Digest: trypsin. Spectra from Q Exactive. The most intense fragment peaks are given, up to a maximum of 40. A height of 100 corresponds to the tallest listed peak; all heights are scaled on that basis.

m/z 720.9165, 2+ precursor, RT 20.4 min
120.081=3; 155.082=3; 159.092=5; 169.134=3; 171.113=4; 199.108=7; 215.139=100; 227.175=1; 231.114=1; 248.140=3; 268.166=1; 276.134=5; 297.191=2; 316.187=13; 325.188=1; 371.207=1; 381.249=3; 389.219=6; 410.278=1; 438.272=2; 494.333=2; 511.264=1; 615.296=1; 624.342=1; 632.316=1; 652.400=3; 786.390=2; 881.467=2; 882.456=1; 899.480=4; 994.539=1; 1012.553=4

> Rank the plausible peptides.
QFLWGPGLLITPV - 0.99

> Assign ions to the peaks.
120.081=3 F immonium; 155.082=3 int GP; 159.092=5 W immonium; 169.134=3 ?; 171.113=4 int GL; 199.108=7 int TP; 215.139=100 y2; 227.175=1 int LL; 231.114=1 ?; 248.140=3 a2; 268.166=1 int PGL; 276.134=5 b2; 297.191=2 ?; 316.187=13 y3; 325.188=1 int GPGL; 371.207=1 b3-H2O; 381.249=3 int PGLL; 389.219=6 b3; 410.278=1 ?; 438.272=2 ?; 494.333=2 int PGLLI; 511.264=1 ?; 615.296=1 b5-NH3; 624.342=1 ?; 632.316=1 b5; 652.400=3 ?; 786.390=2 b7; 881.467=2 b8-H2O; 882.456=1 b8-NH3; 899.480=4 b8; 994.539=1 ?; 1012.553=4 b9

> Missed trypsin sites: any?
None present.

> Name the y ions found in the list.
y2 and y3.

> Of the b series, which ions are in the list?
b2, b3, b5, b7, b8 and b9.